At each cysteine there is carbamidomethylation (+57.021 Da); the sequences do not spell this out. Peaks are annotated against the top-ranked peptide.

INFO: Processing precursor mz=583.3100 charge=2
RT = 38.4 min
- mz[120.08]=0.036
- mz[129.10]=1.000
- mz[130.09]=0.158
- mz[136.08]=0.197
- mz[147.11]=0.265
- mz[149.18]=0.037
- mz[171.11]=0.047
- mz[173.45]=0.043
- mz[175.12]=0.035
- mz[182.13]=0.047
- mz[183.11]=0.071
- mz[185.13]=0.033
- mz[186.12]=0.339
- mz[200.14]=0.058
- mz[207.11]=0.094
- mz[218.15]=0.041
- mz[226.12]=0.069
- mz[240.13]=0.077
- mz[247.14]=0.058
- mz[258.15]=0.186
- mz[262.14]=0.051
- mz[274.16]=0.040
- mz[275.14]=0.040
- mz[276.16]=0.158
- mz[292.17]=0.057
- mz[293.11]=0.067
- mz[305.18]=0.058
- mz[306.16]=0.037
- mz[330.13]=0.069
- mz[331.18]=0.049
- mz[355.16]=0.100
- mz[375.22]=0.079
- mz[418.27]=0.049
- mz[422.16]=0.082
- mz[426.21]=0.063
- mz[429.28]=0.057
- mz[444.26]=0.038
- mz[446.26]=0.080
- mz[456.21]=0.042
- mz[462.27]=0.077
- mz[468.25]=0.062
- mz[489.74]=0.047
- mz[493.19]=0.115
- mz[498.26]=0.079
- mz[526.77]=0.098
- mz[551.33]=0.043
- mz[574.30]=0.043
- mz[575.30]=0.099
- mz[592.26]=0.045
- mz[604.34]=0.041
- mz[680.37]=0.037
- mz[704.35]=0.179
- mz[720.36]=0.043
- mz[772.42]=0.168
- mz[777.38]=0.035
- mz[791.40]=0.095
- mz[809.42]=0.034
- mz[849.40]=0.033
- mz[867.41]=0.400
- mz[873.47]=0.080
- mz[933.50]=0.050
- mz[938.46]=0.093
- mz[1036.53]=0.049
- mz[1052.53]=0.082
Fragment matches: 147.11: y1+, 276.16: y2+, 375.22: y3+, 446.26: y4+, 575.30: y5+, 704.35: y6+, 867.41: y7+, 498.26: y8++, 1052.53: y9+, 526.77: y9++, 171.11: b2+, 462.27: b4+, 720.36: b6+, 791.40: b7+, 129.10: y1-H2O+, 130.09: y1-NH3+, 258.15: y2-H2O+, 849.40: y7-H2O+, 489.74: y8-NH3++, 444.26: b4-H2O+, 330.13: internal EEA, 422.16: internal YEE, 493.19: internal YEEA, 136.08: Imm-Y
Candidates, best first:
1) LGKYEEAVEK, fairly high
2) LGKYEEGIEK, very low
Modified residues: none | Elemental formula: C52H84N12O18 | Precursor error: +2.4 ppm | Explained intensity: 59% | Backbone bonds with an ion: 9 of 9 | From protein: Tetratricopeptide repeat protein (HMPREF0397_0477, D5RB92) | Position in protein: 730-739 | Protein's organism: Fusobacterium nucleatum | Precursor neutral mass: 1164.605 Da

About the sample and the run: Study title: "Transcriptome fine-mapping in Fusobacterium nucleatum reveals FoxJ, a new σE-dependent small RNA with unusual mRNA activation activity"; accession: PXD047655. The sample was taken from Fusobacterium nucleatum subsp. nucleatum ATCC 23726. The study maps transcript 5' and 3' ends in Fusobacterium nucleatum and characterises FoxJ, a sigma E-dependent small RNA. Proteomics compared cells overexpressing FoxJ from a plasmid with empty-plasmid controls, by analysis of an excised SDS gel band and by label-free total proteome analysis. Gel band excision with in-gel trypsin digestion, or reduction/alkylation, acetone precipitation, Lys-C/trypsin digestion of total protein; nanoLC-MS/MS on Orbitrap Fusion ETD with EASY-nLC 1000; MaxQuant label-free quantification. Recorded for this sample: strain: ATCC 23726; material: cells; genome: NZ_CP028109.1. The peptides come from proteins digested with trypsin. Fragmentation: HCD; instrument: Orbitrap Fusion.